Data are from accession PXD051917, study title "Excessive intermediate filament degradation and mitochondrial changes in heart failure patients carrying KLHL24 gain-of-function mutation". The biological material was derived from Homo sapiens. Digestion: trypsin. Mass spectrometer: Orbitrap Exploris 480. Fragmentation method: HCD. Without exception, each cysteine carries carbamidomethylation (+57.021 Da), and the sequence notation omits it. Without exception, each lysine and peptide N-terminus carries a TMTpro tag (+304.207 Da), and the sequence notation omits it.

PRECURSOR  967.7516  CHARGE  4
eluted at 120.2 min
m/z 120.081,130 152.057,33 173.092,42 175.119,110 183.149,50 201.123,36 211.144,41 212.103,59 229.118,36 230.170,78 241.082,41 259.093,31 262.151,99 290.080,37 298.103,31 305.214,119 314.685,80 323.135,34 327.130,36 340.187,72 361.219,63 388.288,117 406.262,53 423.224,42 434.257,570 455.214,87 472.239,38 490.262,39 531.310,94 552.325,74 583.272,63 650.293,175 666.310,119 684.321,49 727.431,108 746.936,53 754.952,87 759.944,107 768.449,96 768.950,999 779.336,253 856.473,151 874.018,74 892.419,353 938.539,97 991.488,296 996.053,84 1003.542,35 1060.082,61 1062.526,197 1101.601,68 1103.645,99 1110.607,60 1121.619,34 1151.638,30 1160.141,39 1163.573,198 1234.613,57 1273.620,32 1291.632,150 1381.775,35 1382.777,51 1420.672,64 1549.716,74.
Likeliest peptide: EPPVEFTKPLEDQTVEEGATAVLECEVSR
P(correct): 99%
Mods: only the fixed ones | Formula: C156[13C]14H273N37[15N]4O58S | Theoretical neutral mass: 3866.9745 Da | Intensity explained: 83% | Protein match: Titin (TTN, Q8WZ42) | Residues: 13209-13237 | Order not shown by the fragments: P3-V4, T7-K8, P9-L10
Fragment assignments: 120.081 is imm F | 173.092 is int(AT) | 175.119 is y1 | 183.149 is int(PL-CO) | 201.123 is int(TV) | 211.144 is int(PL) | 229.118 is int(VE) | 241.082 is int(EE-H2O) | 259.093 is int(EE) | 262.151 is y2 | 290.080 is int(EC) | 305.214 is tag ion | 340.187 is int(PLE) | 361.219 is y3 | 406.262 is a1 | 423.224 is int(PPVE) | 434.257 is b1 | 455.214 is int(PLED) | 490.262 is y4 | 531.310 is b2 | 583.272 is int(PLEDQ) | 650.293 is y5 | 684.321 is int(PLEDQT) | 727.431 is b4 | 759.944 is b8-H2O^2+ | 768.950 is b8^2+ | 779.336 is y6 | 856.473 is b5 | 874.018 is b10^2+ | 892.419 is y7 | 938.539 is b11^2+ | 991.488 is y8 | 996.053 is b12^2+ | 1003.542 is b6 | 1060.082 is b13^2+ | 1062.526 is y9 | 1101.601 is b14-H2O^2+ | 1110.607 is b14^2+ | 1160.141 is b15^2+ | 1163.573 is y10 | 1234.613 is y11 | 1273.620 is y12-H2O | 1291.632 is y12 | 1420.672 is y13 | 1549.716 is y14